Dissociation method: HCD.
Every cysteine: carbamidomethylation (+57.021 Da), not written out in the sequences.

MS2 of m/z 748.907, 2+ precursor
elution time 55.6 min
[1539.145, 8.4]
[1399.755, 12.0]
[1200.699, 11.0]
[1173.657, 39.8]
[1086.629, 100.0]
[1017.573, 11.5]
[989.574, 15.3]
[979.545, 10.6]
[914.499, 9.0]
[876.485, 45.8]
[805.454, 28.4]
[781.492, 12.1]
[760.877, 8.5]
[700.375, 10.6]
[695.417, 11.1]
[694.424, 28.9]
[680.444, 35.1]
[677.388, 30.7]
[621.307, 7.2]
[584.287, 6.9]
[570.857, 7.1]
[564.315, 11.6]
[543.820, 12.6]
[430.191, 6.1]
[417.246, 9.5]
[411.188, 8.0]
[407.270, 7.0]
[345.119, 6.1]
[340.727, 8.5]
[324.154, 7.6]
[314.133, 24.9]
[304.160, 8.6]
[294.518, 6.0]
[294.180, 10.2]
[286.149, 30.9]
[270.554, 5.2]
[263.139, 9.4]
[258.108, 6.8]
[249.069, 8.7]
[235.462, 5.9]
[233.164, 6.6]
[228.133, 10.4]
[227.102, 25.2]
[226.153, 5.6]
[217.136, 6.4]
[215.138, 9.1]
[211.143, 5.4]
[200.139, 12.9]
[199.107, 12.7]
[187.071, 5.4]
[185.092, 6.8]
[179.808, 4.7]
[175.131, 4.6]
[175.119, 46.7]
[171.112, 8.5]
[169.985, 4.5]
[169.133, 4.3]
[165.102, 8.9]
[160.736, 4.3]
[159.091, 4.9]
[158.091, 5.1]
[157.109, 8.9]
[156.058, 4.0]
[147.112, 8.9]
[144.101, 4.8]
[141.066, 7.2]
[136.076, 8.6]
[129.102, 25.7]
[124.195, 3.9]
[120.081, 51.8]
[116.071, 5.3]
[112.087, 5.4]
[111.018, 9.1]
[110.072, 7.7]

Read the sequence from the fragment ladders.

Precursor record: m/z 748.907 | charge 2+ | neutral mass 1495.799 Da.

The y series goes from the C-terminus, and its starting value is water plus a proton (19.018):
y1 175.119: +156.101 = R
y2 304.160: +129.041 = E
y3 417.246: +113.086 = L/I
y4 564.315: +147.069 = F
y5 677.388: +113.073 = L/I
y6 805.454: +128.066 = Q
y7 876.485: +71.031 = A
y8 989.574: +113.089 = L/I
y9 1086.629: +97.055 = P
y10 1173.657: +87.028 = S
y12 1399.755: +226.098 = perhaps E + P (order unknown)
From the last y ion to the intact peptide (MH+): 97.05 = P

b series, reading in from the N-terminus, initial value a proton (1.007):
b(n) 324.154: +323.147 = perhaps H + W (order unknown)
b(n) 411.188: +87.034 = S

That gives P{226.098}SPLAQLFLER; these steps do not settle the rest. L = Leu or Ile.

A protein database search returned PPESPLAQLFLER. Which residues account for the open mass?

226.098 Da is PE, whose residues add up to 226.095.
The peptide's calculated mass is 1495.803 Da.

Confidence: firm
Identified fragments:
112.09	imm R-17
120.08	imm F
157.11	y1-18
158.09	y1-17
175.12	y1
185.09	int. SP
199.11	int. PE-28
211.14	int. PL
227.10	int. PE
286.15	y2-18
304.16	y2
314.13	int. PES
324.15	b3
411.19	b4
417.25	y3
543.82	y9^2
564.32	y4
677.39	y5
700.38	y12^2
805.45	y6
876.49	y7
989.57	y8
1086.63	y9
1173.66	y10
1399.76	y12